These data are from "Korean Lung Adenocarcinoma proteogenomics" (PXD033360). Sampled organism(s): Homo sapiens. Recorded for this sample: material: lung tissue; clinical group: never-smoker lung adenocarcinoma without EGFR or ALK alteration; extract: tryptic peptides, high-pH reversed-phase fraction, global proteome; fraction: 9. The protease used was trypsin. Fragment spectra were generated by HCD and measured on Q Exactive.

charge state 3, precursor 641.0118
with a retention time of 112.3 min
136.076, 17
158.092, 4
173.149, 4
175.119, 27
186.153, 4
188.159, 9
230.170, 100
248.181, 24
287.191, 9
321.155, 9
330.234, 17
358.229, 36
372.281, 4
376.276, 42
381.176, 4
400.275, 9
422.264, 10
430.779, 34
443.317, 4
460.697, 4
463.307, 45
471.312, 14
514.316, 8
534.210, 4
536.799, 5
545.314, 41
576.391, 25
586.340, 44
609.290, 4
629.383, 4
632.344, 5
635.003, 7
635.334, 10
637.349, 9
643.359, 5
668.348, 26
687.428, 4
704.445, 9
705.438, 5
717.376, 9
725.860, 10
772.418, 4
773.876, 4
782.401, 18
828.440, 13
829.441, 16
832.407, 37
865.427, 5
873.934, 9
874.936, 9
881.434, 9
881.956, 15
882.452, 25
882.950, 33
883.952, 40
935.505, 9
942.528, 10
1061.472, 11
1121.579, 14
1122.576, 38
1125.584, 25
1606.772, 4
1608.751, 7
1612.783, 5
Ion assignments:
376.276  y1
463.307  y2
576.391  y3
704.445  y4
430.779  y5++
545.314  y7++
668.348  y9++
725.860  y10++
782.401  y11++
358.229  b1
471.312  b2
586.340  b3
717.376  b4
832.407  b5
1061.472  b7
609.290  b8++
687.428  y4-NH3
422.264  y5-NH3++
536.799  y7-NH3++
330.234  a1
443.317  a2
635.003  precursor-H2O+++
635.334  precursor-NH3+++
230.170  whole tag
Proposed sequence: [TMT6plex]-QIDMDNDRQLSK[TMT6plex] (secure, 99%)
Theoretical neutral mass: 1920.0141 Da; Mass error: -0.3 ppm; Bonds covered: 10 of 11; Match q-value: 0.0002; Protein's organism: Homo sapiens; Precursor neutral mass: 1920.014 Da